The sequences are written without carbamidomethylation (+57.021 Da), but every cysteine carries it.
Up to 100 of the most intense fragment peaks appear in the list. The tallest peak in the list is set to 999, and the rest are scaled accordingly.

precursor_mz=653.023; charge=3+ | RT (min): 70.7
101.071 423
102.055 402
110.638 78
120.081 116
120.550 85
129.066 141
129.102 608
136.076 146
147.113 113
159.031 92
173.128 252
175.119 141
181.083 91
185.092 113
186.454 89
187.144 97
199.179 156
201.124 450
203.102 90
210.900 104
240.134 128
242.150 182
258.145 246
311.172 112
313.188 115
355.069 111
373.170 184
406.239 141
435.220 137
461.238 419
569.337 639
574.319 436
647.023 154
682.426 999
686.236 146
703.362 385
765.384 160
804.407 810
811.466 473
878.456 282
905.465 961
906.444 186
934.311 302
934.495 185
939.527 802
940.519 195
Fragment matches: 147.113 y1; 461.238 y4; 574.319 y5; 703.362 y6; 804.407 y7; 905.465 y8; 569.337 b5; 682.426 b6; 811.466 b7; 406.239 b7++; 939.527 b8; 129.102 y1-H2O; 258.145 y2-H2O; 373.170 y3-NH3; 311.172 b3-NH3; 647.023 p-H2O+++; 185.092 int. TT-H2O; 203.102 int. TT; 242.150 int. QL; 313.188 int. AQL; 101.071 imm. Q; 102.055 imm. E
ID: KAQLQIEQLTTELANEK
Chance of being right: 0.99
Molecular formula: C84H145N23O30
Calculated monoisotopic mass: 1956.0528 Da
Explained intensity: 69%
Bonds covered: 10 of 16

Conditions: Organism(s): Drosophila melanogaster. Experimental condition: strain: w1118; material: sperm from seminal vesicles; time: 7 days old; medium: cornmeal medium. Proteins were digested with trypsin. Instrument used: Q Exactive.